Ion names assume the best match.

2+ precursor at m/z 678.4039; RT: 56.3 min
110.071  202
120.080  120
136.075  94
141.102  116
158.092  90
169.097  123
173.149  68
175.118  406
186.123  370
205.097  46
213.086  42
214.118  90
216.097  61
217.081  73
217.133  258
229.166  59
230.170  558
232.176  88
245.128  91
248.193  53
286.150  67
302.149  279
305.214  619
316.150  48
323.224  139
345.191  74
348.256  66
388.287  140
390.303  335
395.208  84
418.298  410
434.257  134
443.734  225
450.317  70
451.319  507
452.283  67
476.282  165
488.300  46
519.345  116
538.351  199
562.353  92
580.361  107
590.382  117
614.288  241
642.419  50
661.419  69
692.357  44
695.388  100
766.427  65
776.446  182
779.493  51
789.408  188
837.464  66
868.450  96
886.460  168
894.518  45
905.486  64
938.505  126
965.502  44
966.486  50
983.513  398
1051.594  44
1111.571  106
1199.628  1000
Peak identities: 451.319 y(1) +K(tmtpro), 580.361 y(2) +E, 695.388 y(3) +D, 766.427 y(4) +A, 837.464 y(5) +A, 938.505 y(6) +T, 418.298 b(1) +(tmtpro)-L, 519.345 b(2) +T, 590.382 b(3) +A, 661.419 b(4) +A, 776.446 b(5) +D, 905.486 b(6) +E, 562.353 y(2)-H2O, 390.303 a(1), 305.214 cleaved tag
Top candidate: (tmtpro)-LTAADEK(tmtpro)
P(correct): 95%
Precursor mass error: -1.5 ppm
Bond coverage: 6 of 6
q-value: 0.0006
Order not fixed by the main ion series: none

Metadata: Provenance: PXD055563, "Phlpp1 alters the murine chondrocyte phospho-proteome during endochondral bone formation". Organism: Mus musculus. Sample conditions: material: chondrocytes; extract: total protein (unenriched); fraction: 03. The enzyme used for digestion was trypsin. Acquired on Orbitrap Fusion Lumos.